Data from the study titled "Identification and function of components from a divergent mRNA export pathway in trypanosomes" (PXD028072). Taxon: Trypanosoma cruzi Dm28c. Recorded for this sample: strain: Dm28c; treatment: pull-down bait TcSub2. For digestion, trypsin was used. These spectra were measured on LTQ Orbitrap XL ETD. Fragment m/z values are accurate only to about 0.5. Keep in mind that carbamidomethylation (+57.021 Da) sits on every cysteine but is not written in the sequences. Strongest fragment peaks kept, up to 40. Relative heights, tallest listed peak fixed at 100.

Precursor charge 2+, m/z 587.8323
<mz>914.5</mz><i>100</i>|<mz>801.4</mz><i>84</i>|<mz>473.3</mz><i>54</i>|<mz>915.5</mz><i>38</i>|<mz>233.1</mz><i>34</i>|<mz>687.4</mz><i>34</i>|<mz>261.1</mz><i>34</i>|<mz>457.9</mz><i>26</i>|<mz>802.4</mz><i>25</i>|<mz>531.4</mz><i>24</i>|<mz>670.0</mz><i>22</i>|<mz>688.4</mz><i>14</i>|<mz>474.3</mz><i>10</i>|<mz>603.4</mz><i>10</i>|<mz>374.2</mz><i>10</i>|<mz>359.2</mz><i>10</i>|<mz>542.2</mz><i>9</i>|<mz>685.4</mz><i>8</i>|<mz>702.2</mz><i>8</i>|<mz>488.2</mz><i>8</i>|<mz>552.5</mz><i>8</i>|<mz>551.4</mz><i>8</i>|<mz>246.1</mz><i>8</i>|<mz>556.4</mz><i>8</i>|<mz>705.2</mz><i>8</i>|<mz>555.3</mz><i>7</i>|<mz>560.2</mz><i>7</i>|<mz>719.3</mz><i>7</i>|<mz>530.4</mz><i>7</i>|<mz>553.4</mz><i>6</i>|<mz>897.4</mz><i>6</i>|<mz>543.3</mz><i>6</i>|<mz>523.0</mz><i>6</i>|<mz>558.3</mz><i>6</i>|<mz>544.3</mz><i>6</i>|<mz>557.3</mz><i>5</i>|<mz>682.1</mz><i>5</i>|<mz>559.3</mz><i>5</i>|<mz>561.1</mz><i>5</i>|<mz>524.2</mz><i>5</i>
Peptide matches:
1) LFLNDVNLAR	confident, 99%
PTMs: none
Formula: C53H87N15O15
Precursor mass error: -0.5 ppm
Share of listed intensity explained: 80%
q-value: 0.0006
Protein match: U5 snRNA-associated splicing factor (TCDM_00096, V5C2R5)
Organism: Trypanosoma cruzi
Neutral mass: 1173.650 Da
Labelled peaks: 233.1 a2 | 246.1 y2 | 261.1 b2 | 359.2 y3 | 374.2 b3 | 457.9 y8(2+) | 473.3 y4 | 474.3 y4 13C | 488.2 b4 | 531.4 y9(2+) | 555.3 y5-NH3 | 603.4 b5 | 685.4 b6-NH3 | 687.4 y6 | 688.4 y6 13C | 702.2 b6 | 801.4 y7 | 802.4 y7 13C | 897.4 y8-NH3 | 914.5 y8 | 915.5 y8 13C